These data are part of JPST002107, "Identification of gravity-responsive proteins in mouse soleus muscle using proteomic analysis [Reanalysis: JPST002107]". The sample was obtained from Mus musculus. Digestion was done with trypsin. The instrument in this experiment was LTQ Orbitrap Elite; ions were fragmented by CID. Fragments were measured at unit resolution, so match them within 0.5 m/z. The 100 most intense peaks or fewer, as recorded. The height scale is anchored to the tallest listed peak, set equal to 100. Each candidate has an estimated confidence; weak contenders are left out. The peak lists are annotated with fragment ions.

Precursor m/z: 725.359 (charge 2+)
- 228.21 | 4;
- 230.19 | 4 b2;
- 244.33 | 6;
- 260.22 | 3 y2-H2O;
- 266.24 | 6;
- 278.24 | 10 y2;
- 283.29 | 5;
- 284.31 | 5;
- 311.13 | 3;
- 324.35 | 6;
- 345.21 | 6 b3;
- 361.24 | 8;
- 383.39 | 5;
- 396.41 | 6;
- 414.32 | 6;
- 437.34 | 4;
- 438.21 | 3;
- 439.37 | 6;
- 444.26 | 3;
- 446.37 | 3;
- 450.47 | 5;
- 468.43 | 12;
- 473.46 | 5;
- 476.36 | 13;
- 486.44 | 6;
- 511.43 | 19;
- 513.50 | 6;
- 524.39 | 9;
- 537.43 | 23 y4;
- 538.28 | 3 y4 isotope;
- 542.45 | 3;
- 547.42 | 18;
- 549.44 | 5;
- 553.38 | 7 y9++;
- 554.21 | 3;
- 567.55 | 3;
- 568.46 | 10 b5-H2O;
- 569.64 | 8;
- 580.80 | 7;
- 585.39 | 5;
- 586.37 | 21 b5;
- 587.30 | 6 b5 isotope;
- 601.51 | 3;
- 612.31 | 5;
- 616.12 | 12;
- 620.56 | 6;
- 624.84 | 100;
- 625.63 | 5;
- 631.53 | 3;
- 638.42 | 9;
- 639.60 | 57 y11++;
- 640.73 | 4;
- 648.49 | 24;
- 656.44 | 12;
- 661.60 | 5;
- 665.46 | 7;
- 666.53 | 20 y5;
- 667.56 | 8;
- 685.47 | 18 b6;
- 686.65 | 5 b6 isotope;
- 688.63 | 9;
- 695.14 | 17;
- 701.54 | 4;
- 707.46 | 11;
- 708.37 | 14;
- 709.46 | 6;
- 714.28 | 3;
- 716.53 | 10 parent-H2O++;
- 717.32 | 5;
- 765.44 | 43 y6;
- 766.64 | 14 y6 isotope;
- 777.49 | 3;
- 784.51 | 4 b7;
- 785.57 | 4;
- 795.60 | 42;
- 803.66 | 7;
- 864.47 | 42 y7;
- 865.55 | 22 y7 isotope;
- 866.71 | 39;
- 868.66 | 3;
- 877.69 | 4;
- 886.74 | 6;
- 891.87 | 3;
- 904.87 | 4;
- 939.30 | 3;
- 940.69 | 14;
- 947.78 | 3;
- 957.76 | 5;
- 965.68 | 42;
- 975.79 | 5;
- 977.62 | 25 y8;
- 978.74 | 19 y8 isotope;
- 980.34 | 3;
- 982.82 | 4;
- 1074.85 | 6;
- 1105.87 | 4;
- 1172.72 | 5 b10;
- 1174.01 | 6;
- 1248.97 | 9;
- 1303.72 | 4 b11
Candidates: {"[Carbamidomethyl]-DGDKLVVEC[Carbamidomethyl]VMK": "very low", "D[Carbamidomethyl]GDKLVVEC[Carbamidomethyl]VMK": "very low", "DGD[Carbamidomethyl]KLVVEC[Carbamidomethyl]VMK": "very low"}